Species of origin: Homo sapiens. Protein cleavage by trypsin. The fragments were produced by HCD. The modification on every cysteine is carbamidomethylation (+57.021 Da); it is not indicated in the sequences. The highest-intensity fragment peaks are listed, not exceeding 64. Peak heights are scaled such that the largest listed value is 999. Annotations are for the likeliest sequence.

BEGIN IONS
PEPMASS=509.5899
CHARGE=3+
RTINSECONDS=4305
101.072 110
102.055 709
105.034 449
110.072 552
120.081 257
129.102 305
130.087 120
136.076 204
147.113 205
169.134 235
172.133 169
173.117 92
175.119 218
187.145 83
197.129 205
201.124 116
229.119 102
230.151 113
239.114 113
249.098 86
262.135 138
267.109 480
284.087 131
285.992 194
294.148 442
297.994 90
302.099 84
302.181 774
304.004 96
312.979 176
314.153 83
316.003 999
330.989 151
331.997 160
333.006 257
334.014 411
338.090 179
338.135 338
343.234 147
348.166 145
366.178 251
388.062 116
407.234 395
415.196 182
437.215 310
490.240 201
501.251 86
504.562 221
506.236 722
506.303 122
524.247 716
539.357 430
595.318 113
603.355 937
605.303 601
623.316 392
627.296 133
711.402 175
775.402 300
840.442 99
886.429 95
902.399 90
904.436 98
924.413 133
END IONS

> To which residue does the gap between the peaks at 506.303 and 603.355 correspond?
Difference 97.052, in line with proline (P) (residue mass 97.053).

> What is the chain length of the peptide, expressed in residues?
14 residues.

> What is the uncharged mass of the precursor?
1525.748 Da, from (m/z − 1.00728) × 3.

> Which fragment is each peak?
* 102.06 = E immonium
* 110.07 = H immonium
* 129.10 = y1-H2O
* 130.09 = y1-NH3
* 147.11 = y1
* 169.13 = int(PV-CO)
* 197.13 = int(PV)
* 201.12 = int(EV-CO)
* 229.12 = int(EV)
* 230.15 = y2-CH4SO
* 239.11 = a2
* 249.10 = b2-H2O
* 267.11 = b2
* 284.09 = int(EGD-H2O)
* 294.15 = y2
* 302.10 = int(EGD)
* 302.18 = y5²⁺
* 343.23 = y3-CH4SO
* 348.17 = b3-H2O
* 366.18 = b3
* 407.23 = y3
* 437.22 = b4
* 506.24 = b5-H2O
* 506.30 = y4
* 524.25 = b5
* 539.36 = y5-CH4SO
* 595.32 = a6
* 603.36 = y5
* 605.30 = b6-H2O
* 623.32 = b6
* 711.40 = y7-CH4SO
* 775.40 = y7
* 840.44 = y8-CH4SO
* 886.43 = y8-H2O
* 924.41 = b9

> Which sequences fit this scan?
HEVASVEGDPVIM(+15.99)K (99%)

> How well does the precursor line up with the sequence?
Error +2.1 ppm vs. calculated m/z 509.5888.

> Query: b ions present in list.
b2, b3, b4, b5, b6 and b9.

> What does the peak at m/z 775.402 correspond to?
m/z 775.402 is y7: the last 7 residues (GDPVIMK), charge 1+.